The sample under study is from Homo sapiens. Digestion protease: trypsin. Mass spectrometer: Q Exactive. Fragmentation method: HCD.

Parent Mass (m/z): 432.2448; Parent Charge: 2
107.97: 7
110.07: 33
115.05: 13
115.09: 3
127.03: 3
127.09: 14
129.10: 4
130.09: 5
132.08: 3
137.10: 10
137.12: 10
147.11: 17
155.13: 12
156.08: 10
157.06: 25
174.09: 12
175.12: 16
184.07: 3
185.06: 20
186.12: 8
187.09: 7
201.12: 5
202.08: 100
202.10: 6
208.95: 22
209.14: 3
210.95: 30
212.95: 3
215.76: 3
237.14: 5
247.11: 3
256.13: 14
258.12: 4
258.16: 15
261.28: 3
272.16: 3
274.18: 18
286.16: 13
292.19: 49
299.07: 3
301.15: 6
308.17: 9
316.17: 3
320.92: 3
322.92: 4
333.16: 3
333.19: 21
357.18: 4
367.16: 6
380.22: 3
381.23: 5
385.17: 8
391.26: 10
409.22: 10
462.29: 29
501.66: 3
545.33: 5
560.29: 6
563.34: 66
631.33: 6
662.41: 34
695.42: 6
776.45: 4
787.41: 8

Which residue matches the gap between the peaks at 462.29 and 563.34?
The distance between the peaks is 101.05, which fits the residue mass of threonine (T), 101.05.

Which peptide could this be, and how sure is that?
SNVTAVHK(+8.01)
Confidence in the match: 0.99

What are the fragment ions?
202.08 b2 | 563.34 y5 | 292.19 y2 | 662.41 y6 | 110.07 H immonium | 462.29 y4 | 185.06 b2-NH3 | 274.18 y2-H2O | 155.13 y1 | 174.09 a2 | 137.12 y1-H2O | 391.26 y3 | 409.22 internal-TAVH | 308.17 internal-AVH | 385.17 b4-NH3 | 301.15 b3 | 237.14 internal-VH | 201.12 internal-VT | 545.33 y5-H2O | 776.45 y7 | 380.22 y7-NH3^2 | 184.07 b2-H2O | 272.16 internal-VTA | 209.14 internal-VH-CO

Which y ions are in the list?
y1, y2, y3, y4, y5, y6 and y7.

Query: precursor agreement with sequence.
Error -0.2 ppm vs. calculated m/z 432.2449.

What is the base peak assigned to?
m/z 202.08 is assigned as b2, that is, the first 2 residues (SN), charge 1+.

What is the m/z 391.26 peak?
Peak at m/z 391.26, assigned y3: the last 3 residues (VHK), charge 1+.